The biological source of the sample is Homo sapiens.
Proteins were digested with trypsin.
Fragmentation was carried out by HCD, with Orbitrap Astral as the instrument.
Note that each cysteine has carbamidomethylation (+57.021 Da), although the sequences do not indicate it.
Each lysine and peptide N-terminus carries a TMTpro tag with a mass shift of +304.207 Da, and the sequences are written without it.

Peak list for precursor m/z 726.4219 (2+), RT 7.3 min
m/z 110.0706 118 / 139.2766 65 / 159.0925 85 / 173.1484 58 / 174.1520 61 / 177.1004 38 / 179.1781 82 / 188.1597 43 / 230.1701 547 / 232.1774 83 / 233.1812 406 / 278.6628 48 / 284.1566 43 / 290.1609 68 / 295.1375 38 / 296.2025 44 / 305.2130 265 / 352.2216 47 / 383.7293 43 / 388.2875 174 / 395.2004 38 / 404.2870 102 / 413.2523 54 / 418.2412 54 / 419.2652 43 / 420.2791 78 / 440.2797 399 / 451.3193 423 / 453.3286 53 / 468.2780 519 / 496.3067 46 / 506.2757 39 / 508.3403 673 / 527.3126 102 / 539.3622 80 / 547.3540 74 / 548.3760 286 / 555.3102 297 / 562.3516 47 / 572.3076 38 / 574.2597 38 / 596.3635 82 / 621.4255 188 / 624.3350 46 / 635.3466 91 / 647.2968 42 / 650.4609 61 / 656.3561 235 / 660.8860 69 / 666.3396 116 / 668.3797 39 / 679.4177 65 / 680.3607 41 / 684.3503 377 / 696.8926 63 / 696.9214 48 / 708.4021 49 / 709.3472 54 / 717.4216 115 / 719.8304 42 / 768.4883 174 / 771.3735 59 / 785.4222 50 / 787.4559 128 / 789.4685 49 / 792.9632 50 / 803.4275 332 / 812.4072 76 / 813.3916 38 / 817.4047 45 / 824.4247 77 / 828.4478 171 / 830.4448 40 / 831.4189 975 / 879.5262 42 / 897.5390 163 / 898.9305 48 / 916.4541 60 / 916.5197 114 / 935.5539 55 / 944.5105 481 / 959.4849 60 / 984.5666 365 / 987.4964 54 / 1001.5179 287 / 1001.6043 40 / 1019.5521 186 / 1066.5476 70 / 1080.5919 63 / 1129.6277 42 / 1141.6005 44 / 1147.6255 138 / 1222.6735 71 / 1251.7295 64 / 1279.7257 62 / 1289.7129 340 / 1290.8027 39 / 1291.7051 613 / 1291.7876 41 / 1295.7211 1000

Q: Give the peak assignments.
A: 305.21 [intact tag], 440.28 [a1], 451.32 [y1], 468.28 [b1], 508.34 [y2], 527.31 [a2], 555.31 [b2], 621.43 [y3], 656.36 [a3], 666.34 [b3-H2O], 684.35 [b3], 717.42 [p-H2O^2+], 768.49 [y4], 803.43 [a4], 831.42 [b4], 879.53 [y5-H2O], 897.54 [y5], 944.51 [b5], 984.57 [y6], 1001.52 [b6]

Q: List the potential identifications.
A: YSEFLGK
Certainty: 99%

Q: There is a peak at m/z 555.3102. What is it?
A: The signal at m/z 555.3102 is annotated b2: the first 2 residues (YS), charge 1+.

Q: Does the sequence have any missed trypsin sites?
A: No.

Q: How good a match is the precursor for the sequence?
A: Calculated m/z 726.4231 implies an error of -1.7 ppm.

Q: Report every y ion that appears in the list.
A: y1, y2, y3, y4, y5 and y6.